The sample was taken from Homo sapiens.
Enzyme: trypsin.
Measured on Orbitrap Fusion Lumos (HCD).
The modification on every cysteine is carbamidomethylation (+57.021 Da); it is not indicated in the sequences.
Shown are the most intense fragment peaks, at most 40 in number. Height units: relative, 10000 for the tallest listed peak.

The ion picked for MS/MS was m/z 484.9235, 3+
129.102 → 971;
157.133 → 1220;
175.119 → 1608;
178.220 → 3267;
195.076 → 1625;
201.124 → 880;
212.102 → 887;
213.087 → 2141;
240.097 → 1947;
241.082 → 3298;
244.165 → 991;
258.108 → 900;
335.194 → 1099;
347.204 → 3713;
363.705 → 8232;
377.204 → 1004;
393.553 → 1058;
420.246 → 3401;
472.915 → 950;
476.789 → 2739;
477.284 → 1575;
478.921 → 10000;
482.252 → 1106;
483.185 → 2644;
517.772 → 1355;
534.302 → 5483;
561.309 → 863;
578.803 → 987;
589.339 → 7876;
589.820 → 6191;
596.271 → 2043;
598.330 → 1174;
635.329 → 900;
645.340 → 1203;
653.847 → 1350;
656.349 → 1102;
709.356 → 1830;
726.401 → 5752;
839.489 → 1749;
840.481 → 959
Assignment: QEQDLLHK(+114.04)TAR, confident, 99%
PTMs: a diglycine remnant of ubiquitin on K8
Theoretical neutral mass: 1451.7481 Da
Backbone bonds with an ion: 8 of 10
Organism: Homo sapiens
Precursor neutral mass: 1451.749 Da
Order not shown by the fragments: Q1-E2, T9-A10
Fragment matches:
175.12,y_1
240.10,b_2-H2O
241.08,b_2-NH3
258.11,b_2
347.20,y_3
363.71,y_5^2
420.25,y_6^2
476.79,y_7^2
478.92,prec-H2O^3
483.19,b_4-H2O
534.30,y_8^2
589.34,y_4
589.82,y_9-NH3^2
596.27,b_5-H2O
598.33,y_9^2
653.85,y_10-H2O^2
709.36,b_6-H2O
726.40,y_5
839.49,y_6